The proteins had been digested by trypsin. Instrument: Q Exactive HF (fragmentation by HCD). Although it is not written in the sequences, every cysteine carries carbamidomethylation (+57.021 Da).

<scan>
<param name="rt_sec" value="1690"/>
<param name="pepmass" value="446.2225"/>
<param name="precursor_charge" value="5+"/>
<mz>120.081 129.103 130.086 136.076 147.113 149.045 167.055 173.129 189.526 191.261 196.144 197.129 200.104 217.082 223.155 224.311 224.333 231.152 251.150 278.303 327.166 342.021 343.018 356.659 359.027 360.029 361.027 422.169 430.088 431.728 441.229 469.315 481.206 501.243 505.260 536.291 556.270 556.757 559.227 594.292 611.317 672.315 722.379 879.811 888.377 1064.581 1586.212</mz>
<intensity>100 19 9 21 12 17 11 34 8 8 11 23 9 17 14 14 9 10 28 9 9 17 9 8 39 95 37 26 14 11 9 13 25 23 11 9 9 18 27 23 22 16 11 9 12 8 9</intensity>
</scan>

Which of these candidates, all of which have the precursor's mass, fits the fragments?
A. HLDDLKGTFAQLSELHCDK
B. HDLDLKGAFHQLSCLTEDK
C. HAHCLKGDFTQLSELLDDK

Answer: A
A count of matched b and y ions gives 10 for A, 4 for B and 1 for C.

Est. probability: 0.99
Fragment annotation: y1+ +K = 147.113 | y3+ +CD = 422.169 | y4+ +H = 559.227 | y5+ +L = 672.315 | y7+ +SE = 888.377 | y8++ +L = 501.243 | b2+ +HL = 251.150 | b4+ +DD = 481.206 | b5+ +L = 594.292 | b6+ +K = 722.379 | y1-H2O+ = 129.103 | y1-NH3+ = 130.086 | y9-H2O++ = 556.270 | y9-NH3++ = 556.757 | b8-H2O++ = 431.728 | b9-H2O++ = 505.260 | a2+ = 223.155 | int(AQ) = 200.104 | int(SE) = 217.082 | immonium F = 120.081